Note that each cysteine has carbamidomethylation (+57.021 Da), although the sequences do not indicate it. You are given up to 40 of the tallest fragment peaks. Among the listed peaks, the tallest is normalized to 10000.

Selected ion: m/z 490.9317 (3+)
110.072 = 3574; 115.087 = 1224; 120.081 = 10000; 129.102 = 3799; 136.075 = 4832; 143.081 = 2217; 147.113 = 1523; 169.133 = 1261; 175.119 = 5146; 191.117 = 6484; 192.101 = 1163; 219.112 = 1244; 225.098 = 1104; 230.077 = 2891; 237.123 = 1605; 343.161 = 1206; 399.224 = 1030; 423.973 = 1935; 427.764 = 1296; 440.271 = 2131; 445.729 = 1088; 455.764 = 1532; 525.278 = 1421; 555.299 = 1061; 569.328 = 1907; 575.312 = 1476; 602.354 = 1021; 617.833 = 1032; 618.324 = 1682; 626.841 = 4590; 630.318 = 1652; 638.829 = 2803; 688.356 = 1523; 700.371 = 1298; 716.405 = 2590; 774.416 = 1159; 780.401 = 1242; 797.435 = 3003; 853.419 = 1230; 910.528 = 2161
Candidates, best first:
- AFDNIINKDHKR - 0.99
Elemental formula: C64H103N21O19
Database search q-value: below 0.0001
Source protein: Dedicator of cytokinesis protein 8 (Dock8, Q8C147)
Organism: Mus musculus
Measured neutral mass: 1469.773 Da
Order not fixed by the main ion series: N4-I5, N7-K8, H10-K11
Labelled peaks: {"175.119": "y1", "440.271": "y3", "555.299": "y4", "797.435": "y6", "399.224": "y6++", "910.528": "y7", "455.764": "y7++", "569.328": "y9++", "626.841": "y10++", "700.371": "y11++", "219.112": "b2", "617.833": "y10-H2O++", "618.324": "y10-NH3++", "191.117": "a2", "230.077": "DN internal", "343.161": "DNI internal", "110.072": "Imm-H", "120.081": "Imm-F"}

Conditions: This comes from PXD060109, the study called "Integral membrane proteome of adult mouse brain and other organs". The specimen is from Mus musculus. Sample conditions: genotype: wild type; material: spleen; extract: integral membrane fraction (carbonate-extracted); time: adult. The protein sample was treated with trypsin for digestion.